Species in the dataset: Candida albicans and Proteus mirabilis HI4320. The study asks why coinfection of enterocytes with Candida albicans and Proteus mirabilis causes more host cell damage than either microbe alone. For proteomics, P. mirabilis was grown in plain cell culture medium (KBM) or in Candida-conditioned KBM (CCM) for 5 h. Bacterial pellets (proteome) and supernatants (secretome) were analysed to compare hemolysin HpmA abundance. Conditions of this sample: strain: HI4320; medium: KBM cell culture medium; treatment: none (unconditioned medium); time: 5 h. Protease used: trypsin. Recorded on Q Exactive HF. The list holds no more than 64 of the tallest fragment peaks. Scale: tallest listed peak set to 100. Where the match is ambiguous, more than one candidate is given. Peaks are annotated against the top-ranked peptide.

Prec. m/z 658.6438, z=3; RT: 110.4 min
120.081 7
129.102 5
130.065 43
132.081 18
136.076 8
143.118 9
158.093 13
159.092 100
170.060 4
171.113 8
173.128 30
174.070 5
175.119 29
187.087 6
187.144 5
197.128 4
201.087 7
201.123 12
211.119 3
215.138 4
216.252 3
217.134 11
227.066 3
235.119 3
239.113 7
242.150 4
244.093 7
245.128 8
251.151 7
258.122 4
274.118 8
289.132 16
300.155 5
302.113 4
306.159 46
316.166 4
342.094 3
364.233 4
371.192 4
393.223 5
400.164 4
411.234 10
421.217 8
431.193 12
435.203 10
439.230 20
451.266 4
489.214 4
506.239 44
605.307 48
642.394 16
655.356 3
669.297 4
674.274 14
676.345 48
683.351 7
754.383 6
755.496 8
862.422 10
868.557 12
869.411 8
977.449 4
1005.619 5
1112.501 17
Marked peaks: {"120.08": "imm. F", "143.12": "internal AV-CO", "158.09": "y1-NH3", "159.09": "imm. W", "171.11": "internal AV", "173.13": "a2", "175.12": "y1", "187.14": "internal LT-CO", "197.13": "internal LT-H2O", "201.09": "internal AE", "201.12": "b2", "211.12": "internal TH-CO", "215.14": "internal LT", "217.13": "internal PF-CO", "235.12": "internal HP", "239.11": "internal TH", "242.15": "internal AVA", "244.09": "internal DQ", "245.13": "internal PF", "258.12": "internal WA", "274.12": "internal DW-CO", "289.13": "y2-NH3", "300.16": "internal VAE", "302.11": "internal DW", "306.16": "y2", "316.17": "internal PFA", "371.19": "internal AVAE", "411.23": "a4", "421.22": "b4-H2O", "431.19": "internal PFAD", "435.20": "y3", "439.23": "b4", "489.21": "y4-NH3", "506.24": "y4", "605.31": "y5", "655.36": "a6", "674.27": "internal PFADQD", "676.35": "y6", "683.35": "b6", "754.38": "b7", "862.42": "y7", "869.41": "b8", "977.45": "y8", "1112.50": "b10"}
Peptide: SLTHPFADQDWAVAEMR
Confidence: 99%
Competing matches: -
Formula: C87H128N24O27S
Theoretical neutral mass: 1972.9101 Da
Mass error: -0.3 ppm
Share of listed intensity explained: 79%
Protein match: Exoribonuclease 2 (rnb, B4EW02)
Residues: 119-135
Observed mass: 1972.910 Da
Order not fixed by the main ion series: S1-L2, T3-H4, P5-F6